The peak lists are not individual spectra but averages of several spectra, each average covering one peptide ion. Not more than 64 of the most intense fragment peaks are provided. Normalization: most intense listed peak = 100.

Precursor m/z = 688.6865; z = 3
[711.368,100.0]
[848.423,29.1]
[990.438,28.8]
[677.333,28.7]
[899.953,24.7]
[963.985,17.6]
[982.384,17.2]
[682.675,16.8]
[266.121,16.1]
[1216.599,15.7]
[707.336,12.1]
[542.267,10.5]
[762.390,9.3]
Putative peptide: HQYLFWDLLHPTHAASK
ID confidence: high, 90%
Close rivals: none in contention
Formula: C98H138N26O24 | Calculated mass: 2063.0377 Da | Order not fixed by the main ion series: Y3-L4, F5-D7, P11-K17
Peak annotations: 711.368 -> y_7, 848.423 -> y_8, 899.953 -> y_15²⁺, 963.985 -> y_16²⁺, 266.121 -> b_2, 542.267 -> b_4, 990.438 -> b_7, 1216.599 -> b_9, 677.333 -> b_10²⁺, 682.675 -> precursor-H2O³⁺

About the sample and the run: Derived from Zea mays. Which fragmentation method? CID.